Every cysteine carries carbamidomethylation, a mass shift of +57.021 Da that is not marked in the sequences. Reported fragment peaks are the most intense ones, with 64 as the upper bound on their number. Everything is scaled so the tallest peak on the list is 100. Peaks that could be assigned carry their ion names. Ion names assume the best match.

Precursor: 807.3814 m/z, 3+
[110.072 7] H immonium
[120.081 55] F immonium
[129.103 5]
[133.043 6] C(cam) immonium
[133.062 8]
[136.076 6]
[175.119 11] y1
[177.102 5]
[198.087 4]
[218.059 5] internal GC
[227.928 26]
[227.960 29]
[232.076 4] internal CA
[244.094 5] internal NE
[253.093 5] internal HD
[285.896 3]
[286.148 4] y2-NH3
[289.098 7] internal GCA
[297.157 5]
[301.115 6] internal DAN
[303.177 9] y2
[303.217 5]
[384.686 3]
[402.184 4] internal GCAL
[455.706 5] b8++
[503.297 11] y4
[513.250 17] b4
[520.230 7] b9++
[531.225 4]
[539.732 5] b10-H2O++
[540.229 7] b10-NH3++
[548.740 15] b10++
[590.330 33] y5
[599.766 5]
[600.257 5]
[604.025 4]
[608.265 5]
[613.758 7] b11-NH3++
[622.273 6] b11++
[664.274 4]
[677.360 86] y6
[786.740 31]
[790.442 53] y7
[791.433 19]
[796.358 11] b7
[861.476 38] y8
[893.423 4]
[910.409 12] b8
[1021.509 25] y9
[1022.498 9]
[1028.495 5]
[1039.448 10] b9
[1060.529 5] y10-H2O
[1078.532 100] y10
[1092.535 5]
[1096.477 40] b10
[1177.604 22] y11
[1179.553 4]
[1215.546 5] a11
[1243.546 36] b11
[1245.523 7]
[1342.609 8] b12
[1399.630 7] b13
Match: FLHDPDANEGFVGCALSSSIQR
Match probability: 0.99
Modifications: only the fixed ones
Precursor error: -0.1 ppm
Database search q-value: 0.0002
Stretches of unproven order: F1-D4, P5-A7, S19-I20

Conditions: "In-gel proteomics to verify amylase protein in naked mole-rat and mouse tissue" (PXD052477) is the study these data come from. The study covers Mus musculus and Heterocephalus glaber. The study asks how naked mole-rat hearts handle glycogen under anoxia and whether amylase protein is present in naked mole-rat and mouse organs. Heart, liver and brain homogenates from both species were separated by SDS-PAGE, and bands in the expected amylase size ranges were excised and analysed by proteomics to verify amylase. Conditions of this sample: extract: in-gel tryptic digest. Digestion protease: trypsin. Mass spectrometer: Orbitrap Exploris 480. Fragmentation method: HCD.